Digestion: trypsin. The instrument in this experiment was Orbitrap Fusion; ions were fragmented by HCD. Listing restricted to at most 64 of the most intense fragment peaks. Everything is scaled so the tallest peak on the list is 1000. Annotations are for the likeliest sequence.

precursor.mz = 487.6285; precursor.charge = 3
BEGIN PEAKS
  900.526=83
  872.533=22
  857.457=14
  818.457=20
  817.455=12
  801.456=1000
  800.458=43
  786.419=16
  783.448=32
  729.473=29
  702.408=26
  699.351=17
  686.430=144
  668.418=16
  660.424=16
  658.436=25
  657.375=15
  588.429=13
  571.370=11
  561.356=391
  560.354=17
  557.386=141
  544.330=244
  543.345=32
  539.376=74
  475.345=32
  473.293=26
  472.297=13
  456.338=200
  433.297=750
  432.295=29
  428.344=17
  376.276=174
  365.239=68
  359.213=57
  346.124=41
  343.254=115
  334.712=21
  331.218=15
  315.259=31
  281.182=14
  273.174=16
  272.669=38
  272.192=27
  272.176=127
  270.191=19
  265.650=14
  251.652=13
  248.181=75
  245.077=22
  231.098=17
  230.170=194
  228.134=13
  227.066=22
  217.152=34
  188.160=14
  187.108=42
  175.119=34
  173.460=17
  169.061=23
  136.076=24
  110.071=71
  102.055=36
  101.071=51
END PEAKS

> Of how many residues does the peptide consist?
9 residues long.

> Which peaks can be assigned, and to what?
  376.276 y1+
  433.297 y2+
  217.152 y2++
  561.356 y3+
  281.182 y3++
  660.424 y4+
  343.254 b1+
  456.338 b2+
  557.386 b3+
  686.430 b4+
  801.456 b5+
  900.526 b6+
  543.345 y3-H2O+
  544.330 y3-NH3+
  272.669 y3-NH3++
  539.376 b3-H2O+
  668.418 b4-H2O+
  783.448 b5-H2O+
  315.259 a1+
  428.344 a2+
  658.436 a4+
  872.533 a6+
  227.066 internal-ED-H2O
  228.134 internal-VQ
  231.098 internal-TE
  245.077 internal-ED
  346.124 internal-TED
  101.071 immonium Q
  102.055 immonium E
  230.170 cleaved tag

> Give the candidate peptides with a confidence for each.
[+229.1629]-LITEDVQGK[+229.1629], probability 99%